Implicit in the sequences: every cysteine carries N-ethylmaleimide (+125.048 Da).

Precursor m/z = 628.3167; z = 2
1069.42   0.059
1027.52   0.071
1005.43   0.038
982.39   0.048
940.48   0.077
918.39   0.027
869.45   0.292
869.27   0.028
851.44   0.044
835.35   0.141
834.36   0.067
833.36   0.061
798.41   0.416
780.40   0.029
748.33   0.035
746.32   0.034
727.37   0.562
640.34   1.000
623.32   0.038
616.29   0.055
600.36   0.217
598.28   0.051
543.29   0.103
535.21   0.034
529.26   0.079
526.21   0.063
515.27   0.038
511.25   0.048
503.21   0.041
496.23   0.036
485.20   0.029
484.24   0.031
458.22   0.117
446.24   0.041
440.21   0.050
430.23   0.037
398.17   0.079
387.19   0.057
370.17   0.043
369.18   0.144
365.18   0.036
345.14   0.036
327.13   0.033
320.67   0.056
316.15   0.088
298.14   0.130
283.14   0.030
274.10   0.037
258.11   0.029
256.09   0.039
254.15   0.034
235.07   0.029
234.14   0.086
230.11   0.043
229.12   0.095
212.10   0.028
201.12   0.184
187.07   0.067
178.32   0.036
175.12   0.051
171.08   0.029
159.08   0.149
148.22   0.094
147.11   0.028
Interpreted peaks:
* 175.12 = y1
* 446.24 = y4
* 543.29 = y5
* 640.34 = y6
* 320.67 = y6^2+
* 727.37 = y7
* 798.41 = y8
* 869.45 = y9
* 940.48 = y10
* 1027.52 = y11
* 229.12 = b2
* 316.15 = b3
* 387.19 = b4
* 458.22 = b5
* 529.26 = b6
* 616.29 = b7
* 623.32 = y6-17
* 780.40 = y8-18
* 851.44 = y9-18
* 298.14 = b3-18
* 369.18 = b4-18
* 440.21 = b5-18
* 511.25 = b6-18
* 598.28 = b7-18
* 201.12 = a2
* 430.23 = a5
* 159.08 = int. SA
* 212.10 = int. SAA-18
* 230.11 = int. SAA
Rank 1: DLSAAASPPPSSR (secure)
Modified residues: none
Molecular formula: C52H86N16O20
Error: -1.3 ppm
Intensity explained: 70%
Bond coverage: 9 of 12
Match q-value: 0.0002
Neutral mass: 1254.619 Da
Likely co-fragmented peptide: DASM(+15.99)SSYMMSK [z=2] - y1 147.11, b2 187.07, y2 234.14, b3 274.10, y3 365.18, y4 496.23, y6 746.32, y7 833.36

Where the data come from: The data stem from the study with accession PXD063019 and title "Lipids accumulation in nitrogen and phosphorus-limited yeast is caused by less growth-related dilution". The study's record names Yarrowia lipolytica and Rhodotorula toruloides. The sample: strain: IFO0880; material: cells; method: label-free data-dependent acquisition, Orbitrap Fusion Lumos. Proteins were cut into peptides with trypsin. Method used for fragmentation: HCD.